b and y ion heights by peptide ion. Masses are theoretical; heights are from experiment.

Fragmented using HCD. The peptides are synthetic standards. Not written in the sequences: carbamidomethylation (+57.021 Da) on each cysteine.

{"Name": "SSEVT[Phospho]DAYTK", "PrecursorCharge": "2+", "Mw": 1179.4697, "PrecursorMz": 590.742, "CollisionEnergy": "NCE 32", "mz": [147.1128, 175.0713, 248.1605, 304.1139, 411.2238, 482.2609, 597.2878, 778.3019, 877.3703], "abundance": [76, 99, 70, 82, 64, 100, 43, 31, 33], "annotation": ["y1", "b2", "y2", "b3", "y3", "y4", "y5", "y6", "y7"]}

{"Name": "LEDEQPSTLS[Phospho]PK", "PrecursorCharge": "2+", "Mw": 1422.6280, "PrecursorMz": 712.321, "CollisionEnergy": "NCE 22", "mz": [243.1339, 244.1656, 358.1609, 411.1639, 487.2035, 591.2579, 615.2620, 712.3148, 809.3804, 937.4390, 1066.4817, 1181.5085], "abundance": [6, 1, 2, 1, 3, 2, 9, 100, 23, 2, 1, 8], "annotation": ["b2", "y2", "b3", "y3", "b4", "y10^2", "b5", "b6", "y7", "y8", "y9", "y10"]}

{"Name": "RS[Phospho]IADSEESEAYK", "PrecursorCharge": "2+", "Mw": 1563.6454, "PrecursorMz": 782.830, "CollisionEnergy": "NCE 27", "mz": [147.1128, 310.1761, 324.1068, 381.2133, 484.6897, 508.2279, 510.2558, 528.2057, 597.2878, 623.2549, 628.2455, 726.3304, 839.3295, 942.4051, 968.3721, 1057.4320, 1128.4691, 1184.4467, 1241.5532, 1255.4838, 1418.5471], "abundance": [72, 100, 34, 54, 13, 18, 11, 11, 39, 55, 12, 22, 15, 92, 34, 22, 31, 35, 24, 63, 26], "annotation": ["y1", "y2", "b2", "y3", "b8^2", "b4", "y4", "b9^2", "y5", "b5", "b11^2", "y6", "b7", "y8", "b8", "y9", "y10", "b10", "y11", "b11", "b12"]}

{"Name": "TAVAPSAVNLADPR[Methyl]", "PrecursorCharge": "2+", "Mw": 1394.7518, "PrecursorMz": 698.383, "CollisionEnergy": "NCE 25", "mz": [173.0921, 272.1605, 286.1874, 343.1976, 401.2143, 472.2514, 527.2824, 562.8066, 585.3355, 598.3195, 612.3408, 697.3879, 699.3784, 798.4468, 869.4839, 924.5149, 956.5160, 1053.5687, 1110.5790, 1124.6058, 1223.6743], "abundance": [16, 49, 92, 26, 3, 4, 47, 21, 2, 4, 2, 4, 10, 11, 5, 3, 6, 100, 7, 16, 3], "annotation": ["b2", "b3", "y2", "b4", "y3", "y4", "b6", "y11^2", "y5", "b7", "y12^2", "b8", "y6", "y7", "y8", "b10", "y9", "y10", "b12", "y11", "y12"]}

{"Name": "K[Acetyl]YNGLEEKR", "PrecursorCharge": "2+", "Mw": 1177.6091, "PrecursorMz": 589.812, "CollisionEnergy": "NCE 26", "mz": [175.1190, 303.2139, 334.1761, 366.2060, 423.2274, 432.2565, 448.2191, 504.7591, 505.2405, 561.2991, 618.3246, 674.3832, 731.4046, 845.4476, 876.4098, 1008.5109], "abundance": [21, 39, 77, 5, 4, 23, 7, 2, 23, 25, 2, 13, 100, 54, 2, 16], "annotation": ["y1", "y2", "b2", "y6^2", "y7^2", "y3", "b3", "y8^2", "b4", "y4", "b5", "y5", "y6", "y7", "b7", "y8"]}

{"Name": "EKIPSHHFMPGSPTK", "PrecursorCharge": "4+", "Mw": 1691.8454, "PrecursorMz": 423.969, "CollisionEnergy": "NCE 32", "mz": [147.1128, 173.1103, 216.6263, 248.1605, 258.1448, 293.6634, 345.2133, 371.2289, 415.2194, 432.7178, 488.7536, 489.2667, 554.2739, 586.3195, 631.3110, 692.3726, 829.4315, 864.4284], "abundance": [37, 21, 3, 38, 21, 46, 94, 37, 29, 6, 35, 58, 15, 100, 3, 11, 5, 3], "annotation": ["y1", "y3^2", "y4^2", "y2", "b2", "y6^2", "y3", "b3", "b7^2", "y8^2", "b8^2", "y5", "b9^2", "y6", "b11^2", "b6", "b7", "y8"]}

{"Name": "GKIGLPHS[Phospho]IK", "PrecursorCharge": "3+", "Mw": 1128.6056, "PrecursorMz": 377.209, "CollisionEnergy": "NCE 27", "mz": [147.1128, 186.1237, 260.1969, 282.6307, 299.2078, 331.1571, 356.2292, 387.6991, 416.2098, 427.1952, 469.3133, 472.7519, 536.7994, 564.2542, 661.3069, 831.4124], "abundance": [32, 85, 18, 5, 20, 95, 16, 16, 19, 13, 17, 23, 100, 10, 94, 26], "annotation": ["y1", "b2", "y2", "y4^2", "b3", "y5^2", "b4", "y6^2", "y7^2", "y3", "b5", "y8^2", "y9^2", "y4", "y5", "y7"]}

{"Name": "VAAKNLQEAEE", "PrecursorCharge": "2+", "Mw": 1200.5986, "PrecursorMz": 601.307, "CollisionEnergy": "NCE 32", "mz": [148.0604, 171.1128, 242.1499, 277.1030, 348.1401, 363.2189, 427.7402, 463.2587, 484.2878, 597.3719, 725.4304, 854.4730, 925.5101, 960.4633, 1031.5004, 1054.5527, 1102.5375], "abundance": [100, 79, 16, 31, 12, 31, 55, 9, 26, 36, 45, 53, 38, 14, 21, 12, 10], "annotation": ["y1", "b2", "b3", "y2", "y3", "b7^2", "b8^2", "b9^2", "b5", "b6", "b7", "b8", "b9", "y8", "y9", "b10", "y10"]}

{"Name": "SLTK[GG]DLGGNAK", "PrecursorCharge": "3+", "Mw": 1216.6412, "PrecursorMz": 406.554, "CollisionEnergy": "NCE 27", "mz": [147.1128, 201.1234, 218.1499, 280.1635, 332.1928, 389.2143, 446.2358, 458.7460, 500.7565, 509.2698, 544.3090, 559.3198, 659.3359, 674.3468], "abundance": [9, 38, 8, 3, 4, 17, 100, 13, 6, 65, 8, 24, 6, 62], "annotation": ["y1", "b2", "y2", "y6^2", "y3", "y4", "y5", "y8^2", "b9^2", "y9^2", "b4", "y6", "b5", "y7"]}

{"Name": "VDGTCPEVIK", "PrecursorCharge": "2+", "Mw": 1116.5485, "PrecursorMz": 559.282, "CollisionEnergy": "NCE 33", "mz": [147.1128, 215.1026, 260.1969, 272.1241, 359.2653, 373.1993, 423.7231, 488.3079, 533.2025, 585.3607, 745.3913, 759.2978, 846.4390, 903.4604, 1018.4874], "abundance": [23, 56, 18, 14, 15, 10, 3, 4, 2, 100, 60, 8, 13, 86, 83], "annotation": ["y1", "b2", "y2", "b3", "y3", "y6^2", "y7^2", "y4", "b5", "y5", "y6", "b7", "y7", "y8", "y9"]}

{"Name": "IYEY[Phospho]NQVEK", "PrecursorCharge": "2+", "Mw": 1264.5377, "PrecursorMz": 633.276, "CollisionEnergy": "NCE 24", "mz": [147.1128, 276.1554, 277.1547, 375.2238, 406.1973, 495.2024, 503.2824, 576.7341, 617.3253, 649.2269, 860.3550, 891.3284, 989.3976, 990.3969, 1119.4395, 1152.4609], "abundance": [5, 6, 39, 4, 6, 8, 2, 84, 7, 4, 26, 2, 100, 13, 2, 30], "annotation": ["y1", "y2", "b2", "y3", "b3", "y7^2", "y4", "y8^2", "y5", "b4", "y6", "b6", "y7", "b7", "b8", "y8"]}

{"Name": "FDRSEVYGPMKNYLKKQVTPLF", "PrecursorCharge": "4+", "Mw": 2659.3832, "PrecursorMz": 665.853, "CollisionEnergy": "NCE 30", "mz": [166.0863, 263.1026, 279.1703, 318.1428, 367.6770, 376.2231, 419.2037, 449.2087, 477.2708, 477.7194, 635.2784, 655.8135, 712.8350, 728.7139, 734.3468, 748.0695, 762.3964, 794.3666, 794.7473, 800.1032, 832.4420, 850.9087, 853.9868, 882.4975, 897.4101, 914.9562, 954.4316, 964.0291, 1143.0909, 1182.5248], "abundance": [100, 1, 6, 4, 3, 22, 2, 4, 5, 4, 19, 2, 9, 8, 37, 8, 54, 14, 9, 4, 57, 4, 6, 9, 10, 3, 12, 3, 2, 5], "annotation": ["y1", "b2", "y2", "b5^2", "b6^2", "y3", "b3", "b7^2", "y4", "b8^2", "b5", "b11^2", "b12^2", "b18^3", "b6", "y19^3", "b19^3", "b13^2", "b20^3", "y20^3", "b21^3", "b14^2", "y14^2", "y15^2", "b7", "b15^2", "b8", "y16^2", "b19^2", "b10"]}

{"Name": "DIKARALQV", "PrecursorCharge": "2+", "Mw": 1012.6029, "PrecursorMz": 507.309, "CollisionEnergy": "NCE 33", "mz": [118.0863, 229.1183, 246.1448, 384.7400, 393.2532, 428.2504, 448.7693, 449.7953, 584.3515, 586.3671, 655.3886, 657.4042, 768.4727, 785.4992, 896.5312], "abundance": [12, 25, 10, 25, 63, 4, 13, 28, 4, 12, 8, 91, 41, 100, 10], "annotation": ["y1", "b2", "y2", "b7^2", "y7^2", "b4", "b8^2", "y8^2", "b5", "y5", "b6", "y6", "b7", "y7", "b8"]}